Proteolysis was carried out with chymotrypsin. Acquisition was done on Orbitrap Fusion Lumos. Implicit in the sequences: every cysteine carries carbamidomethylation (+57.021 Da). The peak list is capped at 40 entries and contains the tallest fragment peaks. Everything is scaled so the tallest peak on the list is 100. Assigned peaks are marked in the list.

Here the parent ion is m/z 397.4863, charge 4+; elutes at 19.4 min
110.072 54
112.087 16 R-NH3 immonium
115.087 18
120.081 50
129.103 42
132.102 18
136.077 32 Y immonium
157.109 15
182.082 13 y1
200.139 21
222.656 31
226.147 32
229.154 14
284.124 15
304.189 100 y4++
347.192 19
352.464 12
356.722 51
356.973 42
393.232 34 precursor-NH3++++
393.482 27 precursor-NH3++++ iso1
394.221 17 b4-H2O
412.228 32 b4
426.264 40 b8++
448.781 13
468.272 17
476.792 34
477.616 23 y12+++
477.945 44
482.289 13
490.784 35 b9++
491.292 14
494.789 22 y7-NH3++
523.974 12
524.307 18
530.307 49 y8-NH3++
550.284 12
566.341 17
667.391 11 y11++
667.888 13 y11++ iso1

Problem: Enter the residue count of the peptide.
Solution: 13 residues.

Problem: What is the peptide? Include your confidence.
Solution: RPGTVALREIRRY (0.99)

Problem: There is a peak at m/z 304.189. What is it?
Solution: That peak, m/z 304.189, is y4++: the last 4 residues (IRRY), charge 2+.

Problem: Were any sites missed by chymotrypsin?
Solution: The number of missed sites is 1: after L7.